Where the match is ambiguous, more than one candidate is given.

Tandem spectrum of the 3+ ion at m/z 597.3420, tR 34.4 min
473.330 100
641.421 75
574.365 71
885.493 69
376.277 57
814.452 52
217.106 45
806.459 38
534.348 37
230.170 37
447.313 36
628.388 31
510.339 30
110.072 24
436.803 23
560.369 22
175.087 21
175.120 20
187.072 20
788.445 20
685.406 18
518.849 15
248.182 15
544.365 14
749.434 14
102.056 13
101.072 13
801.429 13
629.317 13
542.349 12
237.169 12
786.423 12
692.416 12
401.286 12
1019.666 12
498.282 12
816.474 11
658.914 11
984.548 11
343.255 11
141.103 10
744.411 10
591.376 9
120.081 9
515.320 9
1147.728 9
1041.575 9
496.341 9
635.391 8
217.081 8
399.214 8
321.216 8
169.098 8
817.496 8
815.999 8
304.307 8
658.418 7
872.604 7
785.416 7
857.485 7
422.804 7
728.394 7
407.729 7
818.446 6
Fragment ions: 102.056 [immonium E]; 230.170 [intact tag]; 343.255 [b1]; 376.277 [y1]; 447.313 [y2]; 534.348 [y3]; 628.388 [b4]; 635.391 [y4]; 685.406 [b5]; 692.416 [y5]; 749.434 [y6]; 788.445 [y7-H2O]; 806.459 [y7]; 814.452 [b6]; 885.493 [b7]; 984.548 [b8]; 1041.575 [b9]
First choice: (tmt)-LEGVGEAVGGGTSAK(tmt) 99%
Calculated monoisotopic mass: 1788.9987 Da
Precursor mass error: +3.0 ppm
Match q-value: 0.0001
Precursor neutral mass: 1789.004 Da
Stretches of unproven order: E2-V4
Probable second peptide in the scan: (tmt)-K(tmt)LTAFQPAPK(tmt) (3+), giving 473.330 [y2]; 544.365 [y3]; 641.421 [y4]; 872.604 [b4]; 1019.666 [b5]; 1147.728 [b6]

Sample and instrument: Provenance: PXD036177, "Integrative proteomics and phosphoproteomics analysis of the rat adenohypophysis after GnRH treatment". The sample was taken from Rattus norvegicus. Recorded for this sample: material: adenohypophysis; multiplexed conditions: negative control and GnRH (gonadorelin) treated. The enzyme used for digestion was trypsin. Instrument: Q Exactive HF; fragmentation: HCD.